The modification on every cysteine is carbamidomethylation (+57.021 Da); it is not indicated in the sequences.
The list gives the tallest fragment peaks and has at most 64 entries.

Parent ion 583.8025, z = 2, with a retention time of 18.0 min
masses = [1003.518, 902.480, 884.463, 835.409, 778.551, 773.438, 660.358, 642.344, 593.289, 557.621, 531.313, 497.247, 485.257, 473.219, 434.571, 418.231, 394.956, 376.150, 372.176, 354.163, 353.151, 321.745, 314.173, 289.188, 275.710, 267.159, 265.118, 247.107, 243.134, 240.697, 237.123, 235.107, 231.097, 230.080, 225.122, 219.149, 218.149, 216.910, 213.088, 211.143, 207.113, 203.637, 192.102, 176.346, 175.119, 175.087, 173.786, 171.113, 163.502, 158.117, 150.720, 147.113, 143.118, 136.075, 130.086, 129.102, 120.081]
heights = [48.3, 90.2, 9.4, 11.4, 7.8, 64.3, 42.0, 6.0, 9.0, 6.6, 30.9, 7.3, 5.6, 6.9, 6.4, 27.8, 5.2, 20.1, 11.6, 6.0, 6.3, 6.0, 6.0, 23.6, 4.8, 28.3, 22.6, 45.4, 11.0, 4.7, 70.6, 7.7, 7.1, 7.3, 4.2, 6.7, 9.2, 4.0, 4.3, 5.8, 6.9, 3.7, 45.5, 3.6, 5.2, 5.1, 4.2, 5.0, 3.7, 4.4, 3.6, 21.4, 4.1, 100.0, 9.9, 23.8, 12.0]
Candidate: YTELQ(+0.98)LEAAK (0.99)
Molecular formula: C52H83N11O19 | Theoretical neutral mass: 1165.5867 Da | Cleavages seen: 9 of 9 | Protein match: RNA-binding protein 26 (RBM26, Q5T8P6) | Taxon: Homo sapiens | Observed mass: 1165.590 Da | Order not shown by the fragments: none
Annotation:
* 147.113 = y(1)
* 218.149 = y(2)
* 289.188 = y(3)
* 418.231 = y(4)
* 531.313 = y(5)
* 660.358 = y(6)
* 773.438 = y(7)
* 902.480 = y(8)
* 1003.518 = y(9)
* 265.118 = b(2)
* 129.102 = y(1)-H2O
* 130.086 = y(1)-NH3
* 642.344 = y(6)-H2O
* 884.463 = y(8)-H2O
* 247.107 = b(2)-H2O
* 376.150 = b(3)-H2O
* 237.123 = a(2)
* 213.088 = int(TE-H2O)
* 225.122 = int(EL-H2O)
* 231.097 = int(TE)
* 243.134 = int(EL)
* 314.173 = int(LEA)
* 354.163 = int(ELQ(+0.98)-H2O)
* 372.176 = int(ELQ(+0.98))
* 485.257 = int(ELQ(+0.98)L)
* 136.075 = imm(Y)

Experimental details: The sample was prepared from Homo sapiens. Sample conditions: run type: fraction series; strain: HEK293; material: cells; fraction: 09. The protein sample was treated with trypsin for digestion. MS/MS fragmentation: HCD.